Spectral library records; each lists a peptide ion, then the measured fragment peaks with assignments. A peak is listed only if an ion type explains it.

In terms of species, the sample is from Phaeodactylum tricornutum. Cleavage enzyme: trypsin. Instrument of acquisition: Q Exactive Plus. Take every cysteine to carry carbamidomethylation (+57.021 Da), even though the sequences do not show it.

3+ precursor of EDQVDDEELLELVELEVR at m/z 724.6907
158.0911 84 y1-NH3
175.1180 749 y1
185.1643 157 internal LV-CO
199.1800 88 internal LL-CO
201.1226 272 internal VE-CO
213.1574 113 internal LV
215.1388 371 internal EL-CO
216.0968 142 internal DQ-CO
217.0798 81 a2
227.0660 92 b2-H2O
227.1736 100 internal LL
228.1331 88 internal QV
229.1178 229 internal VE
243.1326 314 internal EL
244.0926 272 internal DQ
257.1576 79 y2-NH3
274.1858 520 y2
342.2021 117 internal ELV
355.1228 467 b3-H2O
373.1333 148 b3
403.2282 310 y3
454.1914 125 b4-H2O
472.2056 99 b4
516.3138 649 y4
645.3561 891 y5
744.4229 999 y6
813.2792 86 b7-H2O
857.5098 690 y7
960.3349 259 b8
986.5529 661 y8
1073.4287 118 b9
1099.6195 106 y9
Certainty: 0.99

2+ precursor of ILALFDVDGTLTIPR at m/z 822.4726
120.0807 549 immonium F
157.1333 203 internal LA-CO
159.0766 30 internal GT
175.1186 184 y1
183.1489 106 internal IP-CO
185.1283 200 internal LA
199.1800 581 a2
211.1439 68 internal IP
215.1017 28 internal DV
227.1748 837 b2
233.1637 96 internal LF-CO
255.1450 80 y2-NH3
261.1589 75 internal LF
263.1017 54 internal FD
272.1717 416 y2
298.2117 999 b3
332.1948 107 internal ALF
376.1855 102 internal LFD
383.3024 96 a4
385.2553 96 y3
411.2958 47 b4
445.2807 84 internal LALF
447.2236 61 internal ALFD
486.3065 93 y4
599.3885 53 y5
700.4322 56 y6
757.4539 652 y7
854.4788 46 y8-H2O
872.4810 577 y8
971.5493 380 y9
1086.5786 539 y10
1233.6464 724 y11
1346.7227 208 y12
1417.7660 249 y13
Certainty: 0.99

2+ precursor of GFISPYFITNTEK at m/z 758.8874
177.1018 999 a2
205.0968 902 b2
318.1805 492 b3
556.7851 360 y9(2+)
592.2933 793 y5
705.3751 512 y6
852.4435 818 y7
1015.5076 479 y8
1199.5914 878 y10
Certainty: 0.99

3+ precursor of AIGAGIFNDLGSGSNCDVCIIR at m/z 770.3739
171.1117 112 internal IG
175.1181 920 y1
184.0706 112 internal SN-H2O
185.1275 382 b2
186.0862 136 internal GAG
202.0813 108 internal SN
230.0766 123 internal ND
242.1486 499 b3
258.1444 102 internal LGS
262.1167 127 internal FN
271.1746 307 y2-NH3
288.2013 472 y2
299.1690 220 internal IGAG
313.1845 109 b4
315.1646 147 internal LGSG
342.2116 185 a5
370.2064 406 b5
375.1299 90 internal CDV
377.1432 316 internal FND
401.2855 319 y3
455.2960 237 a6
483.2910 213 b6
490.2261 84 internal IFND
561.3148 999 y4
660.3839 768 y5
744.3982 190 b8
775.4088 790 y6
841.4101 96 b9-H2O
842.3986 106 b9-NH3
859.4266 270 b9
935.4391 793 y7
1032.4576 99 y8-NH3
1049.4829 402 y8
1136.5126 205 y9
1193.5364 275 y10
1280.5654 167 y11
1319.5820 187 y12-H2O
1320.5687 239 y12-NH3
1337.5854 451 y12
1450.6602 93 y13
Certainty: 0.99